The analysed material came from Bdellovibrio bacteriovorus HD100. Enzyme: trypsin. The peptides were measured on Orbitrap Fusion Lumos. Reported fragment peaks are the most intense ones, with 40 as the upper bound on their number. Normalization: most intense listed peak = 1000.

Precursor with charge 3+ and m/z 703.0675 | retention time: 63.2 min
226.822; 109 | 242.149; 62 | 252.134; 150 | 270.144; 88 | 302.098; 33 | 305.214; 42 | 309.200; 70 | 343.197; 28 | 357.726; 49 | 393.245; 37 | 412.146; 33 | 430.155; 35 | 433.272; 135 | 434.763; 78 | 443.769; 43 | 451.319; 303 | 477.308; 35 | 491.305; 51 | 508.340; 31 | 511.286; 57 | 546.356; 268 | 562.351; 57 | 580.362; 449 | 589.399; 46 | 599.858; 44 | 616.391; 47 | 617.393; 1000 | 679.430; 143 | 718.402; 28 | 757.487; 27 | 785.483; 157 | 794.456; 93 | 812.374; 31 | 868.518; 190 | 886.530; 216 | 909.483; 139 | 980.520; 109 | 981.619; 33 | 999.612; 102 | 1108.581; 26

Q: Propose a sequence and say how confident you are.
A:
#1 [TMTpro]-QLAPATLQADDVEK[TMTpro] | 99%

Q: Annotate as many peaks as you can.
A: 451.32 (y1 +K[TMTpro]), 580.36 (y2 +E), 679.43 (y3 +V), 794.46 (y4 +D), 909.48 (y5 +D), 980.52 (y6 +A), 1108.58 (y7 +Q), 433.27 (b1 +[TMTpro]-Q), 546.36 (b2 +L), 617.39 (b3 +A), 785.48 (b5 +PA), 886.53 (b6 +T), 999.61 (b7 +L), 562.35 (y2-H2O), 868.52 (b6-H2O), 589.40 (a3), 757.49 (a5), 242.15 (internal LQ), 252.13 (internal PAT-H2O), 270.14 (internal PAT), 302.10 (internal ADD), 343.20 (internal TLQ), 430.16 (internal QADD), 511.29 (internal PATLQ), 305.21 (whole tag)

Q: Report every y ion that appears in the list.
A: y1, y2, y3, y4, y5, y6 and y7.

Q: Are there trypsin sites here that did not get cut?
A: It has none.